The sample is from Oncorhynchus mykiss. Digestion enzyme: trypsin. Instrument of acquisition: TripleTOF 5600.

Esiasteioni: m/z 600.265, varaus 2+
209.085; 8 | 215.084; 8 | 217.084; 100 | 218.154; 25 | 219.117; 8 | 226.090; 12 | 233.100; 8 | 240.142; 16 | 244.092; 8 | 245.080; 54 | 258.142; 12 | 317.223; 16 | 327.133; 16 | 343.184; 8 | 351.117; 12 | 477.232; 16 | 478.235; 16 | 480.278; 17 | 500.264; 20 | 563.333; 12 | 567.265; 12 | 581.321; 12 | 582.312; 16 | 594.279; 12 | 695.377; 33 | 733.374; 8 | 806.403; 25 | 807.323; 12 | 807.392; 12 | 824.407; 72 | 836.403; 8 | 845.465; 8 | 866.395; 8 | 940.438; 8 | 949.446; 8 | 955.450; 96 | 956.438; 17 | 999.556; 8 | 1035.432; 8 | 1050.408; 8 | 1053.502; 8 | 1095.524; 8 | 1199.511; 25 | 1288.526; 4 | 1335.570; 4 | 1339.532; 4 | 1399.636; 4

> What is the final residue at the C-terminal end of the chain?
Lysine [K].

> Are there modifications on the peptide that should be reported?
No, none.

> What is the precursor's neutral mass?
Evaluating 2 × (m/z − 1.00728) gives 1198.515 Da.

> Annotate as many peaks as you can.
217.08	a2
244.09	int. EN
245.08	b2
317.22	y3
478.24	y8^2
480.28	y4
581.32	y5
695.38	y6
806.40	y7-H2O
807.39	y7-NH3
824.41	y7
955.45	y8

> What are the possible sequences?
DEMENTYVAK [0.99]

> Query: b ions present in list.
b2.